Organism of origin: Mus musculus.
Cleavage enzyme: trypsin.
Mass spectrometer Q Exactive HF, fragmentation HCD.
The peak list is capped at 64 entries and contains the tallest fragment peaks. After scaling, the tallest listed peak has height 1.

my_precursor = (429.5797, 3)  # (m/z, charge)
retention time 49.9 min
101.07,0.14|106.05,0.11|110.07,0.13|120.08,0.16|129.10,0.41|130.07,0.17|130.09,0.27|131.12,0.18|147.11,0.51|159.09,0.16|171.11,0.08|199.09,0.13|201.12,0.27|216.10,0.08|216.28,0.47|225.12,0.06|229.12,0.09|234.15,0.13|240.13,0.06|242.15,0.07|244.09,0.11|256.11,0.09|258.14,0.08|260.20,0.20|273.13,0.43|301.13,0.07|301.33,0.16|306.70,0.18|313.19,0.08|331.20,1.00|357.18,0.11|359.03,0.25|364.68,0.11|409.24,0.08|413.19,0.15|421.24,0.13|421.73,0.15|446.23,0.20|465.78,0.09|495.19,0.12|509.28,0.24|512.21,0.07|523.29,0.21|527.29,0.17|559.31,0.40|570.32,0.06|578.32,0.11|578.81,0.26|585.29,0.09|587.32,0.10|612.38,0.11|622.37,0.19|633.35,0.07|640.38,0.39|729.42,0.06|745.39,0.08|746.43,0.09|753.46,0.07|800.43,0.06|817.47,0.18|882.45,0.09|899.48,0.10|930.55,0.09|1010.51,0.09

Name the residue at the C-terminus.
K, that is, lysine.

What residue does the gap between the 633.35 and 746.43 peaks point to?
Spacing 113.08 -> leucine or isoleucine (L/I), residue mass 113.08.

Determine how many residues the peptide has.
Number of residues: 11.

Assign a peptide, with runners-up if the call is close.
- IQDLAIRCVQK: almost certain, 99%

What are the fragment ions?
101.07 immonium Q | 129.10 y1-H2O | 130.09 y1-NH3 | 147.11 y1 | 225.12 b2-NH3 | 242.15 b2 | 258.14 y2-NH3 | 409.24 y7²⁺ | 465.78 y8²⁺ | 523.29 y9²⁺ | 578.32 y10-H2O²⁺ | 578.81 y10-NH3²⁺ | 587.32 y10²⁺ | 633.35 y5 | 746.43 y6 | 817.47 y7 | 930.55 y8
Probable second peptide in the scan: NWLDPSK (2+, m/z 430.22): 234.15 y2 | 301.13 b2 | 331.20 y3 | 446.23 y4 | 559.31 y5 | 745.39 y6